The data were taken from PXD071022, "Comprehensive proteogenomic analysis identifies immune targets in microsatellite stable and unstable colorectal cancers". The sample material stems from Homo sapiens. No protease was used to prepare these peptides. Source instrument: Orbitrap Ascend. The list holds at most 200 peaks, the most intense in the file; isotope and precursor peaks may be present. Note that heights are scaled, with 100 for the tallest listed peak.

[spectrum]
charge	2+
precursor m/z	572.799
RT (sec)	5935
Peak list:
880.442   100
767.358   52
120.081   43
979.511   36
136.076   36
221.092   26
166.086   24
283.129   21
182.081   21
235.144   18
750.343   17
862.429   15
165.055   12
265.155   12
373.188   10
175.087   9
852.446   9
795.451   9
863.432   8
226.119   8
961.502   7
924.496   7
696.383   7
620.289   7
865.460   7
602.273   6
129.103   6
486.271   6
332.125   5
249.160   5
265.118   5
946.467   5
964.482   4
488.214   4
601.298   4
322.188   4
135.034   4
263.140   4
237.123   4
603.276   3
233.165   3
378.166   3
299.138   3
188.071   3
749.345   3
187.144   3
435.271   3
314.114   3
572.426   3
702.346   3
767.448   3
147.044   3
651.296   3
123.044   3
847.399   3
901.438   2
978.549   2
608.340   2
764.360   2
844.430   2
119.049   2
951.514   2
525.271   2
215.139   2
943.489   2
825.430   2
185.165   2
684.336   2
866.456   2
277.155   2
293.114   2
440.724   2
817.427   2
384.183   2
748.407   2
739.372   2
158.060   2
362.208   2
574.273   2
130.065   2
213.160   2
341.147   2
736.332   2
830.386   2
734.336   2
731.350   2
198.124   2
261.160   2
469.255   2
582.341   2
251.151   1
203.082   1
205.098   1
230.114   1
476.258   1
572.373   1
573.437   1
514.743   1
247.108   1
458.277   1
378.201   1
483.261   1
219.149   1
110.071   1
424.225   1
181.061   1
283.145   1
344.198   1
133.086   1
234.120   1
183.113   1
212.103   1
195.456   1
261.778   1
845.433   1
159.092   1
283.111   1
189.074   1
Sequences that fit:
1. KTSDSTFLVF (probable)
Formula: C53H81N11O17
Matched intensity: 47%
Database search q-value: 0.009
Protein match: Caspase-1 (CASP1, P29466)
Residues: 225-234
Precursor neutral mass: 1143.583 Da
Stretches of unproven order: K1-T6
Assignments:
- 166.09: y1
- 265.16: y2
- 620.29: b6
- 767.36: b7
- 384.18: b7(2+)
- 880.44: b8
- 440.72: b8(2+)
- 979.51: b9
- 608.34: y5-H2O
- 602.27: b6-H2O
- 749.35: b7-H2O
- 862.43: b8-H2O
- 961.50: b9-H2O
- 852.45: a8
- 951.51: a9
- 185.17: internal LV-CO
- 213.16: internal LV
- 233.17: internal FL-CO
- 261.16: internal FL
- 344.20: internal TFL-H2O
- 362.21: internal TFL
- 120.08: Imm-F
- 603.28: b6-H2O isotope
- 863.43: b8-H2O isotope